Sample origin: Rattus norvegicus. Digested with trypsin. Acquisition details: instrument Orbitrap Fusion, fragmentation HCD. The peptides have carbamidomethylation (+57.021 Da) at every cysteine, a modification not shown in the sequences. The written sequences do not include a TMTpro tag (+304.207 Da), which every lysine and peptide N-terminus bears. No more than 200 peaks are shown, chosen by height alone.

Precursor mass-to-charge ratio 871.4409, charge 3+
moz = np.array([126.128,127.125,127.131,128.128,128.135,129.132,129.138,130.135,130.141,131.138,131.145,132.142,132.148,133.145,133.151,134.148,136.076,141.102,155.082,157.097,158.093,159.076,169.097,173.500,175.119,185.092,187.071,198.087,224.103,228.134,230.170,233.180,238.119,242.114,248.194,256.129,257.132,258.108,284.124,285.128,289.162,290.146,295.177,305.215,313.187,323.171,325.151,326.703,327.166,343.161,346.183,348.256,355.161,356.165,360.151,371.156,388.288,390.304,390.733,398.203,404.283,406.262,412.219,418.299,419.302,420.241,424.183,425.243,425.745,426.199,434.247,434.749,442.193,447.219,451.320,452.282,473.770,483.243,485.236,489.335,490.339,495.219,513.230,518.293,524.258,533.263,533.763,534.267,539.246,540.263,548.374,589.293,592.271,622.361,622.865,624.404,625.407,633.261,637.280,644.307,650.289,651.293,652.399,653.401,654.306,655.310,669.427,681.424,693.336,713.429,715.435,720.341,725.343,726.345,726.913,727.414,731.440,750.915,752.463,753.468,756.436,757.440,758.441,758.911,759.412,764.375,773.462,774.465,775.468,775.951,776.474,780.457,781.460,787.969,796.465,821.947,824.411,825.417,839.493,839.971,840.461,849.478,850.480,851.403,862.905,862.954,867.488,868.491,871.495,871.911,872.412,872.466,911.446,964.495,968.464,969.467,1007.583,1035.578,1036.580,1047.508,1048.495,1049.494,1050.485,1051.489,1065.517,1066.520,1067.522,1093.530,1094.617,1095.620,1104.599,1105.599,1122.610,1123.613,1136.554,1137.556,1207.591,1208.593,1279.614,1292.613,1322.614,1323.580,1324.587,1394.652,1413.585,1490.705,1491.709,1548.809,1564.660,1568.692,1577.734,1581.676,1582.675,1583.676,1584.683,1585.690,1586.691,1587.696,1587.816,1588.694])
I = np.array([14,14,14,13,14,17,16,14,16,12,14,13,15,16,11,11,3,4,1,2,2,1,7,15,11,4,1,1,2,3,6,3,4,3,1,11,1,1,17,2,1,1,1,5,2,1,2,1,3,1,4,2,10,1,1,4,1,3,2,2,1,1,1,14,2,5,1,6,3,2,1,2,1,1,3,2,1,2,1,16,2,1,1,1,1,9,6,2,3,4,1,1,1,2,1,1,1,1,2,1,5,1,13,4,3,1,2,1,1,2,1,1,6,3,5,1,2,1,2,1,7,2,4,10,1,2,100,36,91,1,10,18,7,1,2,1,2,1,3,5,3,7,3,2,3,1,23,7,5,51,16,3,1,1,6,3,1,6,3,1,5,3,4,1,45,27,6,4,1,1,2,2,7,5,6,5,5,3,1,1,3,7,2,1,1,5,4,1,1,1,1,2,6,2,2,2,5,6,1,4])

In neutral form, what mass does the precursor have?
First m/z − 1.00728, then × 3: 2611.301 Da.

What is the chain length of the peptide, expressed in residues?
Number of residues: 25.

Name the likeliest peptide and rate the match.
  IAYQSPASPADAAPGSVANGHGGGR | almost certain, 99%

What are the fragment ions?
1065.52 = y12; 1066.52 = y12 isotope; 867.49 = b5; 780.46 = b4; 284.12 = int. PAD; 129.13 = reporter ion; 489.34 = b2; 130.14 = reporter ion; 129.14 = reporter ion; 133.15 = reporter ion; 132.15 = reporter ion; 128.14 = reporter ion; 130.14 = reporter ion; 126.13 = reporter ion; 127.13 = reporter ion; 418.30 = b1; 127.13 = reporter ion; 131.15 = reporter ion; 652.40 = b3; 132.14 = reporter ion; 128.13 = reporter ion; 131.14 = reporter ion; 134.15 = reporter ion; 256.13 = int. SPA; 133.15 = reporter ion; 175.12 = y1; 355.16 = int. PADA; 533.26 = y12++; 868.49 = b5 isotope; 849.48 = b5-H2O; 781.46 = b4 isotope; 1122.61 = b8; 968.46 = y11; 1067.52 = y12 2nd isotope; 1136.55 = y13; 1035.58 = b7; 533.76 = y12++ isotope; 725.34 = y8; 305.22 = whole tag; 1207.59 = y14; 1123.61 = b8 isotope; 1490.71 = y17; 1048.50 = y12-NH3; 1137.56 = y13 isotope; 371.16 = int. SPAD; 238.12 = int. SPA-H2O; 346.18 = y4; 1491.71 = y17 isotope; 540.26 = y6; 653.40 = b3 isotope; 136.08 = immonium Y; 654.31 = y7; 390.30 = a1; 242.11 = int. PGS; 850.48 = b5-H2O isotope; 1036.58 = b7 isotope; 539.25 = int. PASPAD; 1322.61 = y15; 1208.59 = y14 isotope; 1049.49 = y12-NH3 isotope; 969.47 = y11 isotope; 839.49 = a5; 327.17 = int. ASPA; 726.35 = y8 isotope; 490.34 = b2 isotope; 285.13 = int. PAD isotope; 426.20 = int. PADAA; 224.10 = int. PGS-H2O; 824.41 = y9; 1104.60 = b8-H2O; 483.24 = y5; 534.27 = y12++ 2nd isotope; 752.46 = a4; 1105.60 = b8-H2O isotope; 419.30 = b1 isotope; 158.09 = y1-NH3; 637.28 = y7-NH3; 289.16 = y3; 624.40 = a3; 524.26 = y12-H2O++; 343.16 = int. SPAS; 1047.51 = y12-H2O; 655.31 = y7 isotope; 257.13 = int. SPA isotope; 1577.73 = y18; 1007.58 = a7; 356.17 = int. PADA isotope; 1094.62 = a8; 258.11 = int. ADA; 447.22 = y10-H2O++; 911.45 = y10; 1095.62 = a8 isotope; 753.47 = a4 isotope; 625.41 = a3 isotope; 825.42 = y9 isotope; 412.22 = int. PGSVA
Likely co-fragmented peptide: DGSEASLEWSSDR (2+, m/z 871.91): 290.15 = y2; 650.29 = y5; 693.34 = b4; 764.38 = b5; 851.40 = b6; 964.50 = b7; 1050.49 = y9; 1093.53 = b8; 1279.61 = b9; 1323.58 = y12; 1568.69 = b12